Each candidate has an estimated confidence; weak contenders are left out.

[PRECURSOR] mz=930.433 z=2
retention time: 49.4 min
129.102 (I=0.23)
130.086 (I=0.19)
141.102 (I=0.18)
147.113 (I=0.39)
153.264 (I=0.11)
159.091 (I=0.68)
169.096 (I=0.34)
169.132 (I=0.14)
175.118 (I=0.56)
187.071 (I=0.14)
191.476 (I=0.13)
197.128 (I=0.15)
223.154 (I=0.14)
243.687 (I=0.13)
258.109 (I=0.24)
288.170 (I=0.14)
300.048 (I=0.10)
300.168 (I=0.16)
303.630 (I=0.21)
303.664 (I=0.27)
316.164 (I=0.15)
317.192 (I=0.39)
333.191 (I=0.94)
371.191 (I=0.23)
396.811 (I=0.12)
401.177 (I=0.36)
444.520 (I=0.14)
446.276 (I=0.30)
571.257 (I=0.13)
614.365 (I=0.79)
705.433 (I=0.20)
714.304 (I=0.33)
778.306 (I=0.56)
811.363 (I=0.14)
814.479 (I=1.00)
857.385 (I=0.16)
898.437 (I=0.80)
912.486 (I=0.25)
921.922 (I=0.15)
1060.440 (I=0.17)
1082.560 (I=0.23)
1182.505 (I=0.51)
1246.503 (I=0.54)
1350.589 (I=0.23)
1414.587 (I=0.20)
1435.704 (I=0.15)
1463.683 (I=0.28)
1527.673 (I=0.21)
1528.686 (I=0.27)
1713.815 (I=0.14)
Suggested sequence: REDM[Oxidation]TEPGGAGEPALWK, probability 90%
Molecular formula: C79H122N22O28S | Theoretical neutral mass: 1858.8520 Da | Cleavages seen: 7 of 16 | Protein: Tudor and KH domain-containing protein (TDRKH, Q9Y2W6) | Organism: Homo sapiens | Stretches of unproven order: R1-D3, M4-E6, P7-A10, G11-E12, P13-A14
Ions assigned: y1 147.113, y2 333.191, y3 446.276, y5 614.365, y11 1082.560, b3 401.177, b6 778.306, b10 1060.440, b12 1246.503, b14 1414.587, b15 1527.673, b16 2+ 857.385, y1-H2O 129.102, y1-NH3 130.086, y2-NH3 316.164, b6-CH4SO 714.304, b7-CH4SO 811.363, b12-CH4SO 1182.505, b14-CH4SO 1350.589, b15-CH4SO 1463.683, prec-CH4SO 2+ 898.437, prec-NH3 2+ 921.922, int(PA-CO) 141.102, int(PA) 169.096, int(GE) 187.071, int(AGE) 258.109, int(LW) 300.168, immonium W 159.091, b15 M+1 1528.686

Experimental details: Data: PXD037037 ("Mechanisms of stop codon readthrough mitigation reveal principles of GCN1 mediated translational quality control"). Species listed for the study: Caenorhabditis elegans and Homo sapiens. Proteins were proteolysed with trypsin. Fragmentation was carried out by HCD, with Q Exactive HF as the instrument.